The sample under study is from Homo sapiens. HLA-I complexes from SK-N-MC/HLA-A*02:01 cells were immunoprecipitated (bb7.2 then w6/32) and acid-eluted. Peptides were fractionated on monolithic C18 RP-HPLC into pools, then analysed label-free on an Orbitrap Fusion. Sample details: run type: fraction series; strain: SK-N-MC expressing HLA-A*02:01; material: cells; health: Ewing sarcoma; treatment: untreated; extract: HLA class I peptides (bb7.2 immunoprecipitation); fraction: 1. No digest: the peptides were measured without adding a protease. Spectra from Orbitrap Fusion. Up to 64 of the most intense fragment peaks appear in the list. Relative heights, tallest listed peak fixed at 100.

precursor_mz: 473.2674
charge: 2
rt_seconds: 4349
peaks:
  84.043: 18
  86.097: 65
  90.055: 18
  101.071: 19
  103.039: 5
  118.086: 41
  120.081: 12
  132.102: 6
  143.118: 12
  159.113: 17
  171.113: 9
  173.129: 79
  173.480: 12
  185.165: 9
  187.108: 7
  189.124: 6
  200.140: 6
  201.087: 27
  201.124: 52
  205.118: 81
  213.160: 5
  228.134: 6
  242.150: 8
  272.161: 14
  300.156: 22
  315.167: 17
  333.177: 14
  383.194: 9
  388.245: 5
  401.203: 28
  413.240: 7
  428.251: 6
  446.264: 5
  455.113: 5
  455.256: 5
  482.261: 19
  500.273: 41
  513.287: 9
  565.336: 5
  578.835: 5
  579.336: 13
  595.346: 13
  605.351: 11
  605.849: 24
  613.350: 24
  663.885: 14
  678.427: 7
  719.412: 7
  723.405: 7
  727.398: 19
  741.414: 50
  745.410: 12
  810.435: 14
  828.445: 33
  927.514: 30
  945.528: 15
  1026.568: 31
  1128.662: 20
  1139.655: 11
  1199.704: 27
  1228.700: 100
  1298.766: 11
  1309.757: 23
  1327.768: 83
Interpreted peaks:
m/z 118.09: y1 +V
m/z 205.12: y2 +S
m/z 333.18: y3 +Q
m/z 446.26: y4 +I
m/z 745.41: y7 +AEV
m/z 201.12: b2 +TV
m/z 272.16: b3 +A
m/z 401.20: b4 +E
m/z 500.27: b5 +V
m/z 613.35: b6 +I
m/z 741.41: b7 +Q
m/z 828.45: b8 +S
m/z 187.11: y2-H2O
m/z 315.17: y3-H2O
m/z 428.25: y4-H2O
m/z 727.40: y7-H2O
m/z 383.19: b4-H2O
m/z 482.26: b5-H2O
m/z 595.35: b6-H2O
m/z 723.41: b7-H2O
m/z 810.44: b8-H2O
m/z 173.13: a2
m/z 945.53: p
m/z 143.12: int. VA-CO
m/z 171.11: int. VA
m/z 185.17: int. VI-CO
m/z 201.09: int. AE
m/z 213.16: int. VI
m/z 242.15: int. IQ
m/z 300.16: int. VAE
m/z 413.24: int. AEVI
m/z 84.04: immonium E-H2O
m/z 86.10: immonium L/I
m/z 101.07: immonium Q
Top candidate: TVAEVIQSV
Estimated probability: 99%
PTMs: none
Elemental formula: C41H72N10O15
Monoisotopic mass: 944.5179 Da
Precursor mass error: +2.5 ppm
Explained intensity: 60%
From protein: Kinesin-like protein KIF26B (KIF26B, Q2KJY2)
Taxon: Homo sapiens